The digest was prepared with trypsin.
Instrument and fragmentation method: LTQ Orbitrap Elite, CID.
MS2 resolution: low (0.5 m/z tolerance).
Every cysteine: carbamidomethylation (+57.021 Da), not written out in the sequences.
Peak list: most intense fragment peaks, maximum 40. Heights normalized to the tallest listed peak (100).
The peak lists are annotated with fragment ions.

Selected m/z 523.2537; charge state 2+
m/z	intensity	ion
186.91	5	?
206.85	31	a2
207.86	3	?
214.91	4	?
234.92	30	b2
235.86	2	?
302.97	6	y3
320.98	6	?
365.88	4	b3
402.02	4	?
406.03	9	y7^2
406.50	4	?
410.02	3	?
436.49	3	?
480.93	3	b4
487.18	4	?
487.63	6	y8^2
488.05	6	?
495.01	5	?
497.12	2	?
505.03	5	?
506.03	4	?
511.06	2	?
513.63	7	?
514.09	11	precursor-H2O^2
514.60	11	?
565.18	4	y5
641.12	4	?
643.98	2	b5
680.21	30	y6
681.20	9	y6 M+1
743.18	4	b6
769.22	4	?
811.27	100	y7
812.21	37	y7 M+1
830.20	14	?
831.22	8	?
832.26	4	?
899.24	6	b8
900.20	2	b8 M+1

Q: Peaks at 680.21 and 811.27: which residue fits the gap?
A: The gap comes to 131.06. The residue that fits is methionine (M), residue mass 131.04.

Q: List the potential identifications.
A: AYMDYVGVK (confidence 99%)

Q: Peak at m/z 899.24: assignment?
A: m/z 899.24 corresponds to b8, i.e. the first 8 residues (AYMDYVGV), charge 1+.

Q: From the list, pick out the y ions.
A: y3, y5, y6, y7 and y8.

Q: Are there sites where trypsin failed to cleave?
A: Zero missed sites.

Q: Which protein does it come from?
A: NAD-glutamate dehydrogenase (A4A59_07415, A0A154IRA8, Rhizobium leguminosarum), residues 298 to 306; number of other genes with the same peptide: 20.